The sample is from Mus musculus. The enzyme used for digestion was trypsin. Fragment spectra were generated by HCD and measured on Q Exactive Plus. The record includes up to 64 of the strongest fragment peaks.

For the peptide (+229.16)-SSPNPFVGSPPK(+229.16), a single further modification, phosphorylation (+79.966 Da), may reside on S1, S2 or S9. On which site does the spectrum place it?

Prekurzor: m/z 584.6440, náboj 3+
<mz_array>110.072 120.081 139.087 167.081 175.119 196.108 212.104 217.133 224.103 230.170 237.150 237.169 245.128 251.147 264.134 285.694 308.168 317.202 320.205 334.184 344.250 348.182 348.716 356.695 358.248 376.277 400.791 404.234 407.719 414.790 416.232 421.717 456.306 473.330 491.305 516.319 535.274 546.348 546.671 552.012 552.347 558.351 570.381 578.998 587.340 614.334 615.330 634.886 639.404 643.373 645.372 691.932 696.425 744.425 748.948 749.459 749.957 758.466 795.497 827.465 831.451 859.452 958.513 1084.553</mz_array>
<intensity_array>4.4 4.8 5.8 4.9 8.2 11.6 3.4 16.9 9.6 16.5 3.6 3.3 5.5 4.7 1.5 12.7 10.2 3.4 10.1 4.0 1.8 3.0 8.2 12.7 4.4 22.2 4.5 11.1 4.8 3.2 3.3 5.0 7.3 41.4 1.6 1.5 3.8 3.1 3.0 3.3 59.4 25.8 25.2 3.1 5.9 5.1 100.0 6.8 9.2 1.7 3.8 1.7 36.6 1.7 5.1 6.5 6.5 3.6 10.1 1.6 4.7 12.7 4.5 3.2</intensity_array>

Looking at b2+ at 404.234, b4+ at 615.330 and b6+ at 859.452, the match is with S9, not with S2. Putting the modification on S9 matches b2+ at 404.234, b4+ at 615.330 and b6+ at 859.452; putting it on S1 does not. Answer: S9 ((+229.16)-SSPNPFVGS(+79.97)PPK(+229.16)).

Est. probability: 0.99
What each peak is:
120.081 F immonium
212.104 int(PN)
217.133 int(PF-CO)
230.170 intact tag
237.169 y2++
245.128 int(PF)
285.694 y3++
317.202 b1+
320.205 y4-H3PO4++
348.716 y5-H3PO4++
376.277 y1+
404.234 b2+
456.306 y2-NH3+
473.330 y2+
570.381 y3+
615.330 b4+
639.404 y4-H3PO4+
696.425 y5-H3PO4+
795.497 y6-H3PO4+
831.451 a6+
859.452 b6+
958.513 b7+
1084.553 b9-H3PO4+